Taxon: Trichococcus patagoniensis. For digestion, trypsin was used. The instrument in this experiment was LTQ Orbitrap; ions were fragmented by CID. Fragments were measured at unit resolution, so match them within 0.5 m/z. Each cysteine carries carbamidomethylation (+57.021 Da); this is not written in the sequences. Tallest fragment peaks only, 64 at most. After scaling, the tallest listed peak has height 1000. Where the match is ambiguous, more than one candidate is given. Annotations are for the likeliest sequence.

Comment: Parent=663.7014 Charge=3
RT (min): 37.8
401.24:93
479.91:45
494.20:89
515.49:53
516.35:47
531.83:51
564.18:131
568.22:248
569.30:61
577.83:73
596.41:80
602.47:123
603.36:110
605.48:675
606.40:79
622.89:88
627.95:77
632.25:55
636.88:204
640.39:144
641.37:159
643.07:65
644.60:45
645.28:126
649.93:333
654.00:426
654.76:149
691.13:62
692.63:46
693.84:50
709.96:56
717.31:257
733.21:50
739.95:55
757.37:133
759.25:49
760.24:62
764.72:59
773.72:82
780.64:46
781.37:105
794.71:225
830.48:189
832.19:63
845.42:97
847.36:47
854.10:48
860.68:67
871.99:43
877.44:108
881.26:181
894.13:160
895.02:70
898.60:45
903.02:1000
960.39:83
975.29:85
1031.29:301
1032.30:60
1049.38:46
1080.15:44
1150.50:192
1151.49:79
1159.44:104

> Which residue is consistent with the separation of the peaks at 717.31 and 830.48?
Here the gap is 113.17, a match for leucine or isoleucine (L/I) with its residue mass of 113.08.

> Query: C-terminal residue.
Arginine [R].

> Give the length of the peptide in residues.
17 residues long.

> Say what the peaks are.
y3 +IIR (401.24) | y6 +NSD (717.31) | y7 +I (830.48) | y8++ +K (479.91) | y11++ +RLA (649.93) | y13++ +FD (781.37) | y14++ +E (845.42) | y14+++ (564.18) | y15++ +D (903.02) | y15+++ (602.47) | b6 (691.13) | b7 +R (847.36) | b8 +L (960.39) | b9 +A (1031.29) | b10 +K (1159.44) | b11++ +I (636.88) | b12++ +N (693.84) | b14++ +SD (794.71) | b15+++ +I (568.22) | y15-H2O++ (894.13) | b9 iso1 (1032.30)

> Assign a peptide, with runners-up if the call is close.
{"AIDEFDRLAKINSDIIR": "99%"}

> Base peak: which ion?
Identity of m/z 903.02: y15++ - the last 15 residues (DEFDRLAKINSDIIR), charge 2+.

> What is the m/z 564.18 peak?
For m/z 564.18, the assignment is y14+++: the last 14 residues (EFDRLAKINSDIIR), charge 3+.